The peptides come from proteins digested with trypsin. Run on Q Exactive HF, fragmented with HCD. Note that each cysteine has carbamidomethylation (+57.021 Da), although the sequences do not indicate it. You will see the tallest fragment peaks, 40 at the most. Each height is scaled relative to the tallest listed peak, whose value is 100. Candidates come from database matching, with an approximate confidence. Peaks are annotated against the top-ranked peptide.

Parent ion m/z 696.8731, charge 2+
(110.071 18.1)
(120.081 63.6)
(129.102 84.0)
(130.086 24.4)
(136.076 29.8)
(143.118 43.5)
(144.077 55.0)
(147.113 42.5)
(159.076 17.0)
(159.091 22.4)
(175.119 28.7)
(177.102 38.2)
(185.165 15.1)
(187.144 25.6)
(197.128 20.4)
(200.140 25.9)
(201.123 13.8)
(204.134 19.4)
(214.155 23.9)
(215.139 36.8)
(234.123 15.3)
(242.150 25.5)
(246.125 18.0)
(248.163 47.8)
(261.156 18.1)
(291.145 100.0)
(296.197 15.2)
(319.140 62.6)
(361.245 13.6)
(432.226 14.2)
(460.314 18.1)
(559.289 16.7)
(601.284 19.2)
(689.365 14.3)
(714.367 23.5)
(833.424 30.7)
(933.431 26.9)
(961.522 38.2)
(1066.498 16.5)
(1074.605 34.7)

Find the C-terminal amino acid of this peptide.
Lysine (K)

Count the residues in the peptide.
Peptide length = 12 residues.

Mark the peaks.
147.113: y1 +K
248.163: y2 +T
361.245: y3 +L
460.314: y4 +V
833.424: y7 +EED
689.365: b6
933.431: b8 +ED
129.102: y1-H2O
130.086: y1-NH3
432.226: GFLN internal
120.081: imm(F)

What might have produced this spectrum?
KGFLNEEDVLTK, 99%

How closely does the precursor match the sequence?
Referenced to the computed m/z of 696.8721, the error is +1.4 ppm.